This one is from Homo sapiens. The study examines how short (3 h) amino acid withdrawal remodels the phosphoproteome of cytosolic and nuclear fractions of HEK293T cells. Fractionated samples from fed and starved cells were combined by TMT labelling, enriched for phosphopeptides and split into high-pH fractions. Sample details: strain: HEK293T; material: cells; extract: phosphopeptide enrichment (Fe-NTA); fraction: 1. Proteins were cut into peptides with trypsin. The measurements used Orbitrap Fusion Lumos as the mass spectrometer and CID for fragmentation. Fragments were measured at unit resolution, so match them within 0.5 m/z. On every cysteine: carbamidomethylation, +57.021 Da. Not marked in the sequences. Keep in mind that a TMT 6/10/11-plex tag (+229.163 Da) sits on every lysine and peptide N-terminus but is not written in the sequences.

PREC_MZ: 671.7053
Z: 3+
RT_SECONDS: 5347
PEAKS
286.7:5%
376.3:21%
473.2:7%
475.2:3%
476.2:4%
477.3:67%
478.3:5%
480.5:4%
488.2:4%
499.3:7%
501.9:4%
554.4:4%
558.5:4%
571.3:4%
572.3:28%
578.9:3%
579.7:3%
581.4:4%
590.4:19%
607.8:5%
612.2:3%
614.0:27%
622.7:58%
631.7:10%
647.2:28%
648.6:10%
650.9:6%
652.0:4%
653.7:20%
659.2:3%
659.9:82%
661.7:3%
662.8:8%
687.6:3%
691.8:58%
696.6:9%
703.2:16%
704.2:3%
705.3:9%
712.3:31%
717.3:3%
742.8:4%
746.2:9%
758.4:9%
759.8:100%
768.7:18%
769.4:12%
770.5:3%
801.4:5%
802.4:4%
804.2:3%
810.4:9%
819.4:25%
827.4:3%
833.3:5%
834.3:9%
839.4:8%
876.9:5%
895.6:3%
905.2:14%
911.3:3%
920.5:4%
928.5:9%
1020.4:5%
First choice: NS[Phospho]PLLSVSSQTITK
Match confidence: 60%
Also possible: NSPLLS[Phospho]VSSQTITK - 25%; NSPLLSVS[Phospho]SQTITK - 10%
Source protein: RING finger protein 214 (RNF214, Q8ND24)
Ions assigned under the best match: y1 = 376.3, y2 = 477.3, y2 isotope = 478.3, b8^2+ = 554.4, y3-H2O = 572.3, y3 or y9^2+ = 590.4, y10^2+ = 647.2, y4 = 691.8, b11^2+ = 712.3, b12-H2O^2+ = 759.8, b12^2+ = 768.7, y5-H2O = 801.4, b13-H2O^2+ = 810.4, y5 or b13^2+ = 819.4, b5 = 834.3, b7 = 1020.4